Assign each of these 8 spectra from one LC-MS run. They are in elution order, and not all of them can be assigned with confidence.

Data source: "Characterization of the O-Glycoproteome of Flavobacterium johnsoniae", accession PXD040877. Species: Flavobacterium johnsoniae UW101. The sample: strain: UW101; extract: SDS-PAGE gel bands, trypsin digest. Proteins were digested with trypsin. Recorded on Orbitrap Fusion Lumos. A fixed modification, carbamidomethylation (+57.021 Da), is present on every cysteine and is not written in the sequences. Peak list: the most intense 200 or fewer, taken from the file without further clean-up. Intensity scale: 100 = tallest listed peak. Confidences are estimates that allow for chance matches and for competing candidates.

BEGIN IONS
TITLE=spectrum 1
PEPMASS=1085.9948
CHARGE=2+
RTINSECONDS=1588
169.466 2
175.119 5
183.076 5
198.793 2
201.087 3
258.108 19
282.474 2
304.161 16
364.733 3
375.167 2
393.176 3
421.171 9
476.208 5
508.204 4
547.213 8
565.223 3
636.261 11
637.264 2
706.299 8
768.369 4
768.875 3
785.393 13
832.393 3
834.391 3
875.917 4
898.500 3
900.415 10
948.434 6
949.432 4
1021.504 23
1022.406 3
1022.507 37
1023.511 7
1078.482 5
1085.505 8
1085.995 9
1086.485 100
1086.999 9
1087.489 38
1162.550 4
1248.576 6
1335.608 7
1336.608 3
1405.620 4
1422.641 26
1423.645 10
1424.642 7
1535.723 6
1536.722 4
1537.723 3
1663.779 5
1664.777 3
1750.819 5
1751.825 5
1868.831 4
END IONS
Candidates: {"[+42.0106]-SAGYSGAISSSNVNKTEGDER": "very likely, 90%"}
PTMs: acetylation on the N-terminus
Formula: C87H139N27O38
Residues whose order the peaks leave open: S1-A2, S11-V13, T16-E17, G18-D19
Fragment ions: {"175.119": "y1", "183.076": "b2-H2O", "201.087": "b2", "258.108": "b3", "304.161": "y2", "393.176": "a4", "421.171": "b4", "476.208": "y4", "508.204": "b5", "547.213": "b6-H2O", "565.223": "b6", "636.261": "b7", "637.264": "b7 13C", "706.299": "y6", "768.369": "y14^2+", "768.875": "y14^2+ 13C", "832.393": "y16^2+", "834.391": "y7", "875.917": "y17^2+", "948.434": "y8", "949.432": "y8 13C", "1085.995": "parent^2+", "1248.576": "y11", "1335.608": "y12", "1336.608": "y12 13C", "1405.620": "y13-NH3", "1422.641": "y13", "1423.645": "y13 13C", "1424.642": "y13 13C2", "1535.723": "y14", "1536.722": "y14 13C", "1537.723": "y14 13C2", "1663.779": "y16", "1664.777": "y16 13C", "1750.819": "y17", "1751.825": "y17 13C"}

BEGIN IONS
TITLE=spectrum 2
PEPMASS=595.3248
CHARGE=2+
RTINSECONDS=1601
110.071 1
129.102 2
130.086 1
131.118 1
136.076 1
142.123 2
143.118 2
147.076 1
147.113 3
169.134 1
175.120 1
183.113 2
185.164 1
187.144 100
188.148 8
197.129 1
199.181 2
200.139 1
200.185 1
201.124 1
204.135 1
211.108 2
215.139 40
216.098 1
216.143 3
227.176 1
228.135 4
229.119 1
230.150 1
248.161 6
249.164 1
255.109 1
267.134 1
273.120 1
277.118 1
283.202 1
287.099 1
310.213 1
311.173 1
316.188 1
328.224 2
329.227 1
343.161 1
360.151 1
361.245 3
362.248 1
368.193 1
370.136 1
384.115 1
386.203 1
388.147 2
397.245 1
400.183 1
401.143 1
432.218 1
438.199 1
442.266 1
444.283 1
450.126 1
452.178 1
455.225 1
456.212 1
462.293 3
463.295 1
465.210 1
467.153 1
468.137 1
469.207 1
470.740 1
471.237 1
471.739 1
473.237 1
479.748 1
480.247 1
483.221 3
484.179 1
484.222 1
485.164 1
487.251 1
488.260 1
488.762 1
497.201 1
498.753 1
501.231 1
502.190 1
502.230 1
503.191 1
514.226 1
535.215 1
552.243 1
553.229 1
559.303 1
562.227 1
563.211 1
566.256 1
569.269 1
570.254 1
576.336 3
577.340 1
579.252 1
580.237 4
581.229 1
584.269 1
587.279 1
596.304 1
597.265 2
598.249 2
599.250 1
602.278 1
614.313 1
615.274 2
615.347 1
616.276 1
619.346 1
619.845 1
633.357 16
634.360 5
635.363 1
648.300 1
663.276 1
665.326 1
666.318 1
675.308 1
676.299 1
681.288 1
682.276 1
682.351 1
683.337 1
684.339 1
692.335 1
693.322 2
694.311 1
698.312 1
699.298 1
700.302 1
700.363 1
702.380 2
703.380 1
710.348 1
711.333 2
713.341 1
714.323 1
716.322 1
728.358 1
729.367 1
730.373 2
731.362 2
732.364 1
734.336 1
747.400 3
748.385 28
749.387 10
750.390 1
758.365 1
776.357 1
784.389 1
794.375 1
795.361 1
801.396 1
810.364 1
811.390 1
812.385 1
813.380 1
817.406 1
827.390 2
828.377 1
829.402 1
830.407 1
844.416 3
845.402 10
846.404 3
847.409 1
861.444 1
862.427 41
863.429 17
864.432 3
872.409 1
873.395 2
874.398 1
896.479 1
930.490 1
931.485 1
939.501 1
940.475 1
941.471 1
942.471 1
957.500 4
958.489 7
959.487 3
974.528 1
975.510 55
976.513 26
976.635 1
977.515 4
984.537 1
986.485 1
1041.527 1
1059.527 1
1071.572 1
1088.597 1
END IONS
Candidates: {"TILNN[+0.9840]GNTITK": "near certain, 98%"}
PTMs: deamidation on N5
Formula: C50H88N14O19
Residues whose order the peaks leave open: none
Fragment ions: {"129.102": "y1-H2O", "130.086": "y1-NH3", "147.113": "y1", "187.144": "a2", "188.148": "a2 13C", "197.129": "b2-H2O", "199.181": "internal-IL-CO", "200.139": "internal-LN-CO", "200.185": "internal-IL-CO 13C", "215.139": "b2", "216.098": "internal-NT", "216.143": "b2 13C", "227.176": "internal-IL", "228.135": "internal-LN", "230.150": "y2-H2O", "248.161": "y2", "249.164": "y2 13C", "255.109": "internal-GNT-H2O", "273.120": "internal-GNT", "287.099": "internal-NN[+0.9840]G", "310.213": "b3-H2O", "316.188": "internal-TIT", "328.224": "b3", "329.227": "b3 13C", "343.161": "internal-LNN[+0.9840]", "361.245": "y3", "362.248": "y3 13C", "386.203": "internal-GNTI", "388.147": "internal-N[+0.9840]GNT", "400.183": "internal-LNN[+0.9840]G", "401.143": "internal-NN[+0.9840]GN", "442.266": "b4", "444.283": "y4-H2O", "462.293": "y4", "463.295": "y4 13C", "479.748": "y9-NH3^2+", "480.247": "y9-NH3^2+ 13C", "488.260": "y9^2+", "488.762": "y9^2+ 13C", "576.336": "y5", "577.340": "y5 13C", "614.313": "b6", "615.347": "y6-H2O", "633.357": "y6", "634.360": "y6 13C", "635.363": "y6 13C2", "700.363": "a7", "710.348": "b7-H2O", "711.333": "b7-NH3", "728.358": "b7", "729.367": "b7 13C", "730.373": "y7-H2O", "731.362": "y7-NH3", "732.364": "y7-NH3 13C", "748.385": "y7", "749.387": "y7 13C", "750.390": "y7 13C2", "811.390": "b8-H2O", "812.385": "b8-NH3", "829.402": "b8", "830.407": "b8 13C", "844.416": "y8-H2O", "845.402": "y8-NH3", "846.404": "y8-NH3 13C", "847.409": "y8-NH3 13C2", "862.427": "y8", "863.429": "y8 13C", "864.432": "y8 13C2", "957.500": "y9-H2O", "958.489": "y9-NH3", "959.487": "y9-NH3 13C", "975.510": "y9", "976.513": "y9 13C", "977.515": "y9 13C2", "1071.572": "y10-NH3", "1088.597": "y10"}

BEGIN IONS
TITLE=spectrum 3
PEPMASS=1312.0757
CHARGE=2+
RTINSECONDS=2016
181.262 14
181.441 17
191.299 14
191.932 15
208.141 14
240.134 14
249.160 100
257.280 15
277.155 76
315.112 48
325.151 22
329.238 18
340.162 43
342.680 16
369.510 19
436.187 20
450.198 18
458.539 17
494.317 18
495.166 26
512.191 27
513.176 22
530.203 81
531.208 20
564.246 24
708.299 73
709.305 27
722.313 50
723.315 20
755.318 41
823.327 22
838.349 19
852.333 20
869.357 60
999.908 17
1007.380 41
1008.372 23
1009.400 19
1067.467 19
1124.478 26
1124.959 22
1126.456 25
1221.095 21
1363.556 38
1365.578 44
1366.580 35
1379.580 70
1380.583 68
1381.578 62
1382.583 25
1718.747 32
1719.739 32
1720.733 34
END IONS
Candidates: unknown

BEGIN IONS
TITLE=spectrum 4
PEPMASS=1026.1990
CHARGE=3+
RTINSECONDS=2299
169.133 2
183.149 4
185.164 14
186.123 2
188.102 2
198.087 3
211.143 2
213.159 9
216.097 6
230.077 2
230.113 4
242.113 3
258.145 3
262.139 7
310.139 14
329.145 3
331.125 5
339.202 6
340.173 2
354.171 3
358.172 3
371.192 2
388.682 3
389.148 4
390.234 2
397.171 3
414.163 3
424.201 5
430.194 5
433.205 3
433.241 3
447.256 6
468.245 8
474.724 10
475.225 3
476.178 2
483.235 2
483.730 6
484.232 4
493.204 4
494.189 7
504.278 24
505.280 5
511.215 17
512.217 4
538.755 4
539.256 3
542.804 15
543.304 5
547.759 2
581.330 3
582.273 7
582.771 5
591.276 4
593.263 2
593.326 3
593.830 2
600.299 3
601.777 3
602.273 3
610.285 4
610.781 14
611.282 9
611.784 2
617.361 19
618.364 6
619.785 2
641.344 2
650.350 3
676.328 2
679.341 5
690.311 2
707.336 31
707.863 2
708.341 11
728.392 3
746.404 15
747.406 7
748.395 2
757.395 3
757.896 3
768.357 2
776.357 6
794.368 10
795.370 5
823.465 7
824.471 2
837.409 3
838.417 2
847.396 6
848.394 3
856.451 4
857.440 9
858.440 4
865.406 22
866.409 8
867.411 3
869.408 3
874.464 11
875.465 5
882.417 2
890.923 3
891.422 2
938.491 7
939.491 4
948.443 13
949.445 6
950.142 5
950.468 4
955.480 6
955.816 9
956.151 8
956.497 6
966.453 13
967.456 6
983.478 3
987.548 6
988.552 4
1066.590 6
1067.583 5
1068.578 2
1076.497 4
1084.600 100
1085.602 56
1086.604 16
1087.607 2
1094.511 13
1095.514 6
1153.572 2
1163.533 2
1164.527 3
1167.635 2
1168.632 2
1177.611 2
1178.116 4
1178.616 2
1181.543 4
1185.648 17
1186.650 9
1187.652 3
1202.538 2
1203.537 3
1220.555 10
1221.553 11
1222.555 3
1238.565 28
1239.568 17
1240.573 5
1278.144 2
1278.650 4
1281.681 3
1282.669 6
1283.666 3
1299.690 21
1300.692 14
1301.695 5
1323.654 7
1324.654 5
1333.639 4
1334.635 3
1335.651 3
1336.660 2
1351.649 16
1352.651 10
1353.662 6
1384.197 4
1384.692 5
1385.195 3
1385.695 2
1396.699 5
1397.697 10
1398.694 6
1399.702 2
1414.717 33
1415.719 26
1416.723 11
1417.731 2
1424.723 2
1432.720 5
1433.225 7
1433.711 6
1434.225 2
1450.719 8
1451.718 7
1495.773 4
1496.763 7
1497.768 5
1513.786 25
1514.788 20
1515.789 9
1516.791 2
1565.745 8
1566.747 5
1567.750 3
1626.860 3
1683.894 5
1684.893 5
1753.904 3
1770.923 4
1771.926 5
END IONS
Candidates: {"IVPPNSN[+0.9840]PVSATQSGIVDNTPLQELGGKDK": "toss-up, 55%", "IVPPNSNPVSATQ[+0.9840]SGIVDNTPLQELGGKDK": "long shot, 25%", "IVPPN[+0.9840]SNPVSATQSGIVDNTPLQELGGKDK": "long shot, 15%"}
Fragment ions for the leading candidate: {"183.149": "internal-PL-CO", "185.164": "a2", "186.123": "internal-GK", "188.102": "internal-QS-CO", "198.087": "internal-QS-H2O", "211.143": "internal-PL", "213.159": "b2", "216.097": "internal-QS", "230.077": "internal-DN", "230.113": "internal-TQ", "258.145": "internal-VSA", "262.139": "y2", "329.145": "internal-VDN", "331.125": "internal-DNT", "339.202": "internal-PLQ", "358.172": "internal-GGKD", "371.192": "internal-LQE", "390.234": "y3", "414.163": "internal-PNSN[+0.9840]", "430.194": "internal-VDNT", "447.256": "y4", "468.245": "internal-PLQE", "504.278": "y5", "505.280": "y5 13C", "511.215": "internal-PPNSN[+0.9840]", "512.217": "internal-PPNSN[+0.9840] 13C", "542.804": "y10^2+", "543.304": "y10^2+ 13C", "581.330": "internal-PLQEL", "593.326": "y11^2+", "593.830": "y11^2+ 13C", "610.285": "internal-PNSN[+0.9840]PV", "617.361": "y6", "618.364": "y6 13C", "641.344": "y12-H2O^2+", "650.350": "y12^2+", "707.863": "y13^2+", "728.392": "y7-H2O", "746.404": "y7", "747.406": "y7 13C", "748.395": "y14-H2O^2+", "757.395": "y14^2+", "757.896": "y14^2+ 13C", "856.451": "y8-H2O", "857.440": "y8-NH3", "858.440": "y8-NH3 13C", "874.464": "y8", "875.465": "y8 13C", "955.480": "y28^3+", "955.816": "y28^3+ 13C", "956.151": "y28^3+ 13C2", "987.548": "y9", "988.552": "y9 13C", "1066.590": "y10-H2O", "1084.600": "y10", "1085.602": "y10 13C", "1086.604": "y10 13C2", "1087.607": "y10 13C3", "1167.635": "y11-H2O", "1168.632": "y11-H2O 13C", "1177.611": "y23^2+", "1178.116": "y23^2+ 13C", "1178.616": "y23^2+ 13C2", "1185.648": "y11", "1186.650": "y11 13C", "1187.652": "y11 13C2", "1278.650": "y25^2+", "1281.681": "y12-H2O", "1282.669": "y12-NH3", "1283.666": "y12-NH3 13C", "1299.690": "y12", "1300.692": "y12 13C", "1301.695": "y12 13C2", "1384.197": "y27^2+", "1384.692": "y27^2+ 13C", "1385.195": "y27^2+ 13C2", "1385.695": "y27^2+ 13C3", "1396.699": "y13-H2O", "1397.697": "y13-NH3", "1398.694": "y13-NH3 13C", "1399.702": "y13-NH3 13C2", "1414.717": "y13", "1415.719": "y13 13C", "1416.723": "y13 13C2", "1417.731": "y13 13C3", "1432.720": "y28^2+", "1433.225": "y28^2+ 13C", "1450.719": "b15", "1451.718": "b15 13C", "1495.773": "y14-H2O", "1496.763": "y14-NH3", "1497.768": "y14-NH3 13C", "1513.786": "y14", "1514.788": "y14 13C", "1515.789": "y14 13C2", "1516.791": "y14 13C3", "1626.860": "y15", "1683.894": "y16", "1684.893": "y16 13C", "1753.904": "y17-NH3", "1770.923": "y17", "1771.926": "y17 13C"}

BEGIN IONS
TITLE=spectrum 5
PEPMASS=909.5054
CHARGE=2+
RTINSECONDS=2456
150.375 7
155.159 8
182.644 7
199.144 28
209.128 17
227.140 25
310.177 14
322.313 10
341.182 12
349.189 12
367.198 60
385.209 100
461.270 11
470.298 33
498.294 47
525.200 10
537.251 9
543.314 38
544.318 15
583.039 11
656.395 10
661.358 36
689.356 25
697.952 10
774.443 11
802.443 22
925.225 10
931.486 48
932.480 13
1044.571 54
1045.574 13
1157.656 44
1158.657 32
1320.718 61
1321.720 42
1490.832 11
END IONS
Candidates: {"[+26.0157]-LSTGIYLIELNNGKEK": "very likely, 90%"}
PTMs: an acetaldehyde adduct on the N-terminus
Residues whose order the peaks leave open: L1-S2, G13-K16
Fragment ions: {"199.144": "a2", "209.128": "b2-H2O", "227.140": "b2", "310.177": "b3-H2O", "367.198": "b4-H2O", "385.209": "b4", "461.270": "y4", "470.298": "a5", "498.294": "b5", "661.358": "b6", "689.356": "y6", "774.443": "b7", "802.443": "y7", "931.486": "y8", "1044.571": "y9", "1045.574": "y9 13C", "1157.656": "y10", "1158.657": "y10 13C", "1320.718": "y11", "1321.720": "y11 13C", "1490.832": "y13"}

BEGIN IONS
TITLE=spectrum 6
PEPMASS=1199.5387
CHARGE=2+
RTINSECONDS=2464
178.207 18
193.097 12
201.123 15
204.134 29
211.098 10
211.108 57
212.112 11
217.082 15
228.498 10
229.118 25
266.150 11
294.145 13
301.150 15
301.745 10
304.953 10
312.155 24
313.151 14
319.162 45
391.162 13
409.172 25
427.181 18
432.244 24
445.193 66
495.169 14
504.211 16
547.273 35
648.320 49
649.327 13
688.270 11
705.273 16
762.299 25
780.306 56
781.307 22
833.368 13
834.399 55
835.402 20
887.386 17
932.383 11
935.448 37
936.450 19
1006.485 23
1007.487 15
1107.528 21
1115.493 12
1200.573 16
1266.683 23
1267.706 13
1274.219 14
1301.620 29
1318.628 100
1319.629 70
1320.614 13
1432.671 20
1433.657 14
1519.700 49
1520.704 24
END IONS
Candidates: {"[+42.0106]-VSTDYDGVSNPNTATWTDIDGK": "very likely, 90%"}
PTMs: acetylation on the N-terminus
Formula: C102H152N26O41
Residues whose order the peaks leave open: V1-S2, T3-D4, Y5-G7, P11-N12, G21-K22
Fragment ions: {"201.123": "a2", "204.134": "y2", "211.108": "b2-H2O", "212.112": "b2-H2O 13C", "217.082": "internal-TD", "229.118": "b2", "301.150": "y3-H2O", "312.155": "b3-H2O", "313.151": "internal-PNT", "319.162": "y3", "427.181": "b4-H2O", "432.244": "y4", "445.193": "b4", "495.169": "internal-TDYD", "504.211": "internal-TWTD", "547.273": "y5", "648.320": "y6", "649.327": "y6 13C", "705.273": "b6-H2O", "762.299": "b7-H2O", "780.306": "b7", "781.307": "b7 13C", "834.399": "y7", "835.402": "y7 13C", "935.448": "y8", "936.450": "y8 13C", "1006.485": "y9", "1007.487": "y9 13C", "1107.528": "y10", "1318.628": "y12", "1319.629": "y12 13C", "1432.671": "y13", "1519.700": "y14", "1520.704": "y14 13C"}

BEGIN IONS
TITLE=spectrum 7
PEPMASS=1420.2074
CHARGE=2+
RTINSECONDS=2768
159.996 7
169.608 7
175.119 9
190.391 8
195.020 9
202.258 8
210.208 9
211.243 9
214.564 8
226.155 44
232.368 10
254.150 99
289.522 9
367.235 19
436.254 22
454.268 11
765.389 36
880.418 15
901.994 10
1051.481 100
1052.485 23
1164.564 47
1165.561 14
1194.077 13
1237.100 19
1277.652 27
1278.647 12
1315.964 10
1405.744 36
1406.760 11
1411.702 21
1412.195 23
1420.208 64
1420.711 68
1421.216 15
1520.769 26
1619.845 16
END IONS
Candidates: {"[+26.0157]-NLISFTGGSSTEVDKLIGNDELGQYR": "toss-up, 40%"}
Fragment ions: {"175.119": "y1", "226.155": "a2", "254.150": "b2", "367.235": "b3", "436.254": "b4-H2O", "454.268": "b4", "765.389": "y6", "880.418": "y7", "1051.481": "y9", "1052.485": "y9 13C", "1164.564": "y10", "1165.561": "y10 13C", "1237.100": "y23^2+", "1277.652": "y11", "1278.647": "y11 13C", "1405.744": "y12", "1411.702": "parent-NH3^2+", "1412.195": "parent-NH3^2+ 13C", "1420.208": "parent^2+", "1420.711": "parent^2+ 13C", "1421.216": "parent^2+ 13C2", "1520.769": "y13", "1619.845": "y14"}

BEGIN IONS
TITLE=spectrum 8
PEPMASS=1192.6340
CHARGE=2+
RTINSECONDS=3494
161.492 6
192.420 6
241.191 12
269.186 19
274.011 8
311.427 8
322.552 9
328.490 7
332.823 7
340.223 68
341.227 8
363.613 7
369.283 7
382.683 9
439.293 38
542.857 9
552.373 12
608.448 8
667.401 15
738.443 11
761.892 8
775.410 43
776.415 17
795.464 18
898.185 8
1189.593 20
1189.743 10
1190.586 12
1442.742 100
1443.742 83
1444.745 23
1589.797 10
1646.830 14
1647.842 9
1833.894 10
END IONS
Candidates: {"[+42.0106]-IIAVLDAGFPGVNTAQPFENLR": "toss-up, 40%"}
Fragment ions: {"241.191": "a2", "269.186": "b2", "340.223": "b3", "341.227": "b3 13C", "439.293": "b4", "552.373": "b5", "667.401": "b6", "738.443": "b7", "775.410": "y6", "776.415": "y6 13C", "795.464": "b8", "1189.593": "y10", "1190.586": "y10 13C", "1442.742": "y13", "1443.742": "y13 13C", "1444.745": "y13 13C2", "1589.797": "y14", "1646.830": "y15", "1647.842": "y15 13C"}